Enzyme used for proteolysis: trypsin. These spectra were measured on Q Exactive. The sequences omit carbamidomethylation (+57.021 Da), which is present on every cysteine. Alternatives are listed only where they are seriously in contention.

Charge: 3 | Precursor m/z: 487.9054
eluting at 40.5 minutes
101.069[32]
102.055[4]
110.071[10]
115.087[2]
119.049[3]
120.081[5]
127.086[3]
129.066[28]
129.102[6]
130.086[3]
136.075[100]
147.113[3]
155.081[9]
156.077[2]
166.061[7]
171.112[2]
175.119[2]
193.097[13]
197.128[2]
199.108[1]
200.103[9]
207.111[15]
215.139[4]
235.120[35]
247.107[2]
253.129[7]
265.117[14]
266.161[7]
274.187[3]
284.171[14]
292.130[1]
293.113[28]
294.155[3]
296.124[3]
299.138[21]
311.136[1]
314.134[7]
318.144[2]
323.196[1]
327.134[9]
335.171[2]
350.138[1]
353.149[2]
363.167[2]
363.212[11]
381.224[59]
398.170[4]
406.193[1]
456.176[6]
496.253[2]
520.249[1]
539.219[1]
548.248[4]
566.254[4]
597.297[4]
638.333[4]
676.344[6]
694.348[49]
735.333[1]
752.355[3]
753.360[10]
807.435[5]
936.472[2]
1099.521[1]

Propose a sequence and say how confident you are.
* GAAYYEIPTDPHK (99%)

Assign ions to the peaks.
101.07 a2
102.06 E immonium
110.07 H immonium
129.07 b2
129.10 y1-H2O
130.09 y1-NH3
136.08 Y immonium
147.11 y1
171.11 internal-PT-CO
199.11 internal-PT
200.10 b3
235.12 internal-PH
265.12 internal-YE-CO
266.16 y2-H2O
284.17 y2
293.11 internal-YE
296.12 internal-PTD-H2O
299.14 internal-YY-CO
314.13 internal-PTD
327.13 internal-YY
335.17 a4
363.17 b4
363.21 y3-H2O
381.22 y3
398.17 internal-AYY
406.19 internal-YEI
456.18 internal-YYE
496.25 y4
548.25 internal-PTDPH
597.30 y5
676.34 y6-H2O
694.35 y6
807.44 y7
936.47 y8

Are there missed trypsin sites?
No, none.

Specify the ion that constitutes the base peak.
mz=136.075; ion=Y immonium; description=the immonium ion of tyrosine